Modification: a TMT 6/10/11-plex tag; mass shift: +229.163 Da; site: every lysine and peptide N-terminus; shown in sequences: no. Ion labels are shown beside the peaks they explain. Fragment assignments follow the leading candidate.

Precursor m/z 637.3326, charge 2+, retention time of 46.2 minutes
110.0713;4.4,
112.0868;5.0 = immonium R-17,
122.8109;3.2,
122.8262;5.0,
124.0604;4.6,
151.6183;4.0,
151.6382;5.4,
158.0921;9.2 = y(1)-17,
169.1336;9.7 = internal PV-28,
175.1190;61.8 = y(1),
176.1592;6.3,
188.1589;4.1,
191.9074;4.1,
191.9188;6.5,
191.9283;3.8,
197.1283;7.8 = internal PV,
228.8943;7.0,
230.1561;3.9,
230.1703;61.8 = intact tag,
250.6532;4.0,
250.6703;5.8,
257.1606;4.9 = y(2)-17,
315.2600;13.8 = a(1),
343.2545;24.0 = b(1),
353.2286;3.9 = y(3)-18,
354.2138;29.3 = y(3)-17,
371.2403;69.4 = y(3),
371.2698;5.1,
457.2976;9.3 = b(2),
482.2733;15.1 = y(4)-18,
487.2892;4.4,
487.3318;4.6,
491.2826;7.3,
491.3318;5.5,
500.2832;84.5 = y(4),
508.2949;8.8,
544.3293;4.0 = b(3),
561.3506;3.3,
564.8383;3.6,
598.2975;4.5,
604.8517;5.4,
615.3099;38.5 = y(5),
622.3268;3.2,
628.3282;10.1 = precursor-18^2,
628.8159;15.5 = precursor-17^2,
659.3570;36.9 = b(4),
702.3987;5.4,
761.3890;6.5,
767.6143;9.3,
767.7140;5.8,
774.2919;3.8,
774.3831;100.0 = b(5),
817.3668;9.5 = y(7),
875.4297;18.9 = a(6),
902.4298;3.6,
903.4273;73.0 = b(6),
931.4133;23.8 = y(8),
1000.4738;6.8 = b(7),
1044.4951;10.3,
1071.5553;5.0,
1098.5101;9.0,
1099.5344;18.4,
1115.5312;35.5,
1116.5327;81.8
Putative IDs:
1. INSDDEPVR	99%
PTMs: only the fixed ones
Monoisotopic mass: 1272.6513 Da
Matched intensity: 70%
Bonds covered: 8 of 8
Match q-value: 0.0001
Protein: Phosphate acyltransferase (plsX, A0A1Y0E0C4)
Residues: 61-69
Species: Lacticaseibacillus rhamnosus
Precursor neutral mass: 1272.651 Da

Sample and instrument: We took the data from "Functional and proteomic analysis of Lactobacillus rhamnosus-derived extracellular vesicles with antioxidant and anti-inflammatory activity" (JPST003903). Sample: Lacticaseibacillus rhamnosus. Conditions of this sample: strain: BS-Pro-8 (KCTC 15876BP); material: bacterial vesicles (extracellular vesicles and cell-derived vesicles, pooled); method: TMT 6-plex, nano-LC C18, Orbitrap Exploris 480; tmt channels: extracellular vesicles and cell-derived vesicles. Digest: trypsin. Frag. method: HCD.